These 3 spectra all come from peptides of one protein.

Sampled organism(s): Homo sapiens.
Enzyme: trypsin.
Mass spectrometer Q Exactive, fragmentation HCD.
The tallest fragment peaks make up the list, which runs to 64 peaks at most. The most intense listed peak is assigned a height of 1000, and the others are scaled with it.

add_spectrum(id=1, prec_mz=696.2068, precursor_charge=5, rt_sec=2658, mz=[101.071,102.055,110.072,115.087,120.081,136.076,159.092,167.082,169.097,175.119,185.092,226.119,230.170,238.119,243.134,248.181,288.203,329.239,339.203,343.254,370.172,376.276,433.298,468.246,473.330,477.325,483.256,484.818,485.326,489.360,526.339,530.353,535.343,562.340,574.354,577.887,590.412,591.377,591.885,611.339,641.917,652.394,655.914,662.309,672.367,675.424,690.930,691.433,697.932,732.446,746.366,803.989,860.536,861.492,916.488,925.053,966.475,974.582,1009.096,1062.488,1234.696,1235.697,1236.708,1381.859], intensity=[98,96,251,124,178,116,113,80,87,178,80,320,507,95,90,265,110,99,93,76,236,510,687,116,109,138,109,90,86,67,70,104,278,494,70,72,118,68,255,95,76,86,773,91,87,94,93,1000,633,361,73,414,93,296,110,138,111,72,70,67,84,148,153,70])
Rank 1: [TMT6plex]-GGK[TMT6plex]PGLTIQAPQLEVSVPSANIEGLEGK[TMT6plex]
Confidence: 99%
Marked peaks: 376.276 is y1 +K[TMT6plex]; 433.298 is y2 +G; 562.340 is y3 +E; 675.424 is y4 +L; 732.446 is y5 +G; 861.492 is y6 +E; 974.582 is y7 +I; 672.367 is y11++; 484.818 is b6++; 535.343 is b7++ +T; 591.885 is b8++ +I; 655.914 is b9++ +Q; 1381.859 is b10 +A; 691.433 is b10++; 803.989 is b12++ +PQ; 860.536 is b13++ +L; 925.053 is b14++ +E; 526.339 is b7-H2O++; 1009.096 is b16-H2O++; 167.082 is internal PS-H2O; 169.097 is internal AP; 185.092 is internal PS; 226.119 is internal PQ; 243.134 is internal LE; 339.203 is internal PQL; 370.172 is internal PSAN; 468.246 is internal PQLE; 483.256 is internal PSANI; 101.071 is Q immonium; 102.055 is E immonium; 230.170 is tag ion

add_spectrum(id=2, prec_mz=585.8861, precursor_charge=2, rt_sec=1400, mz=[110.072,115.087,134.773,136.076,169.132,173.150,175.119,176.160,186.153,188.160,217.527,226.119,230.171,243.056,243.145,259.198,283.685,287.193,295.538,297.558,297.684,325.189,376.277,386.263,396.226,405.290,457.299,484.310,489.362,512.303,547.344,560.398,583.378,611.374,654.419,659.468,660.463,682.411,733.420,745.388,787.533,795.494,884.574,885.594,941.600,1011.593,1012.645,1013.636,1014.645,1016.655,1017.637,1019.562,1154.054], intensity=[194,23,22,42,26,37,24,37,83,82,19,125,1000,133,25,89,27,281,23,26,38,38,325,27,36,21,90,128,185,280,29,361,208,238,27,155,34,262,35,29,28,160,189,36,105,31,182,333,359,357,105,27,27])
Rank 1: [TMT6plex]-GPQVALK[TMT6plex]
Confidence: 99%
Marked peaks: 376.277 is y1 +K[TMT6plex]; 489.362 is y2 +L; 560.398 is y3 +A; 659.468 is y4 +V; 787.533 is y5 +Q; 884.574 is y6 +P; 287.193 is b1 +[TMT6plex]-G; 512.303 is b3 +PQ; 611.374 is b4 +V; 682.411 is b5 +A; 795.494 is b6 +L; 259.198 is a1; 484.310 is a3; 583.378 is a4; 654.419 is a5; 325.189 is internal PQV; 396.226 is internal PQVA; 230.171 is tag ion

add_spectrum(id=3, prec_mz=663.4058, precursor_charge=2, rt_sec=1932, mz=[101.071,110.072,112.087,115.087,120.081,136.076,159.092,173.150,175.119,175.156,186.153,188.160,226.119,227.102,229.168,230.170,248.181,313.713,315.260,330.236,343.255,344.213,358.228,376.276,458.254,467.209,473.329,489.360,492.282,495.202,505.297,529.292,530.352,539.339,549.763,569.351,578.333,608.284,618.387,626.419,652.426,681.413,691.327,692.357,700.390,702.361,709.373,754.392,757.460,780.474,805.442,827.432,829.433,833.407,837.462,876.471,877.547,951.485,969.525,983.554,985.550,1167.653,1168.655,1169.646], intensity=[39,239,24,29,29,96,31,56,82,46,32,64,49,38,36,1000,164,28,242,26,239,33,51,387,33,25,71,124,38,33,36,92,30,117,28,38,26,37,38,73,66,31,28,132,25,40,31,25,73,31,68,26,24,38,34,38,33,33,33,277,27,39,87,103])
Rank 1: [TMT6plex]-IPEMHLK[TMT6plex]
Confidence: 98%
Marked peaks: 376.276 is y1 +K[TMT6plex]; 489.360 is y2 +L; 626.419 is y3 +H; 757.460 is y4 +M; 983.554 is y6 +PE; 492.282 is y6++; 343.255 is b1 +[TMT6plex]-I; 569.351 is b3 +PE; 700.390 is b4 +M; 315.260 is a1; 495.202 is internal PEMH; 608.284 is internal PEMHL; 110.072 is H immonium; 230.170 is tag ion

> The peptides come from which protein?
Neuroblast differentiation-associated protein AHNAK (AHNAK, Q09666).